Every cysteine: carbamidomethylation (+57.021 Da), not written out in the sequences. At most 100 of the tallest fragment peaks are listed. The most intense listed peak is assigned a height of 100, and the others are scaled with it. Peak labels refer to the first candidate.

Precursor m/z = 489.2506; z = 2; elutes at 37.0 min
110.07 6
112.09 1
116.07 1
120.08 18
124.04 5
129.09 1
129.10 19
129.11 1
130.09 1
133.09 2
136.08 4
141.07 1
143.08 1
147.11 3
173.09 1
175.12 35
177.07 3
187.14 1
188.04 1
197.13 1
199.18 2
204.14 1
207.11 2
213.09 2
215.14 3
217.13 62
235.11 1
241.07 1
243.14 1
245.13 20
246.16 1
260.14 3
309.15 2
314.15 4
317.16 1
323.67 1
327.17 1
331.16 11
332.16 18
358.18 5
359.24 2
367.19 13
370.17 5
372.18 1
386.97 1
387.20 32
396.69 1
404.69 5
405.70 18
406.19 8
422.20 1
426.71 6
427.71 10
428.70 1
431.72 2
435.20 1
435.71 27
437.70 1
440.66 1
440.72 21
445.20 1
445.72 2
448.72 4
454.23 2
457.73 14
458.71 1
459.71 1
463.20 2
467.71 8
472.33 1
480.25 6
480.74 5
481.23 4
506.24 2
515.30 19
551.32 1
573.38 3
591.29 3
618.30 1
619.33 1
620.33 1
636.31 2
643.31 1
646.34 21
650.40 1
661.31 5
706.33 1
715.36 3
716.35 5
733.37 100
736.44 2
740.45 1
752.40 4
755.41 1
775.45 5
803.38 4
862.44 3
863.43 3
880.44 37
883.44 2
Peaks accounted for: 175.12 (y1), 387.20 (y3), 515.30 (y4), 646.34 (y5), 323.67 (y5^2), 733.37 (y6), 367.19 (y6^2), 880.44 (y7), 440.72 (y7^2), 245.13 (b2), 332.16 (b3), 463.20 (b4), 591.29 (b5), 803.38 (b7), 370.17 (y3-NH3), 715.36 (y6-H2O), 716.35 (y6-NH3), 358.18 (y6-H2O^2), 862.44 (y7-H2O), 431.72 (y7-H2O^2), 314.15 (b3-H2O), 445.20 (b4-H2O), 217.13 (a2), 480.25 (precursor-H2O^2), 480.74 (precursor-NH3^2), 207.11 (int(FS-CO)), 213.09 (int(PD)), 235.11 (int(FS)), 260.14 (int(MK)), 112.09 (imm R-NH3), 120.08 (imm F)
Rank 1: PFSMKPDR, high, 99%
Calculated monoisotopic mass: 976.4800 Da; Precursor error: +6.8 ppm; Explained intensity: 65%; Bonds covered: 6 of 7; Protein match: BLOC-1-related complex subunit 5 (BORCS5, Q969J3); Species: Homo sapiens; Neutral mass: 976.487 Da; Order not shown by the fragments: P6-D7

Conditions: Sample origin: Homo sapiens. Which fragmentation method? HCD.